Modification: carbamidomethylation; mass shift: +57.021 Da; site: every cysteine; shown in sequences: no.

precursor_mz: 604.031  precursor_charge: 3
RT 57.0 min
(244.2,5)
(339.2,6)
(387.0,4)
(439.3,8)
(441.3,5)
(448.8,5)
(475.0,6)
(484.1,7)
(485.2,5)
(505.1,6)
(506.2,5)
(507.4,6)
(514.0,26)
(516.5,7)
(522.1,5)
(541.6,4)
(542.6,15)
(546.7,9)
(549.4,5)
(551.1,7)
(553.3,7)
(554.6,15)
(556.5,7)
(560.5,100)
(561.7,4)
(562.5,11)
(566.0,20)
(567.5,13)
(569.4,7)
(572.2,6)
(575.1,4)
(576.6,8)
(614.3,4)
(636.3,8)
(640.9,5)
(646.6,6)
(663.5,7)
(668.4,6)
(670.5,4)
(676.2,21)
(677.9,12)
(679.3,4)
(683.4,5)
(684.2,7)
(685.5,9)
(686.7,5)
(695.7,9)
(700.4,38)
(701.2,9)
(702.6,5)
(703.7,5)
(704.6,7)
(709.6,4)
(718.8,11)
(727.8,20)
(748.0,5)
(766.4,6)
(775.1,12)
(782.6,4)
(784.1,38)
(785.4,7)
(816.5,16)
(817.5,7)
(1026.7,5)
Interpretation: DKLKVAEPINNKSKLL
ID confidence: almost certain
Other contenders: none close
Mods: none; Explained intensity: 50%; From protein: Glutamate synthase [NADH] (glt1, Q9C102); Protein's organism: Schizosaccharomyces pombe; Neutral mass: 1809.071 Da
Peak assignments: 702.6 = y6 | 816.5 = y7 | 1026.7 = y9 | 514.0 = y9++ | 663.5 = y12++ | 727.8 = y13++ | 784.1 = y14++ | 566.0 = y15+++ | 244.2 = b2 | 441.3 = b8++ | 676.2 = b12++ | 560.5 = b15+++ | 685.5 = y6-NH3 | 339.2 = b3-H2O | 567.5 = b5-NH3 | 766.4 = b7-H2O | 554.6 = b10++ or b15-H2O+++ | 686.7 = y6-NH3 isotope | 817.5 = y7 isotope

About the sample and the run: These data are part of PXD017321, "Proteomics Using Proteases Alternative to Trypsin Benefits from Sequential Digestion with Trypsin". The sample was sourced from Schizosaccharomyces pombe OY26. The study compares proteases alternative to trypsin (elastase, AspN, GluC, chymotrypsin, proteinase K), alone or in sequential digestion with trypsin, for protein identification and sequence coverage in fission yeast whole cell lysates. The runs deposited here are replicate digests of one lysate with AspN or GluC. Conditions of this sample: strain: oy26; material: whole cell lysate; extract: in-gel digest with AspN. Cleaved with Asp-N. Spectra were recorded on LTQ Orbitrap Elite using CID fragmentation. Fragment masses are of low resolution, good to about 0.5 m/z.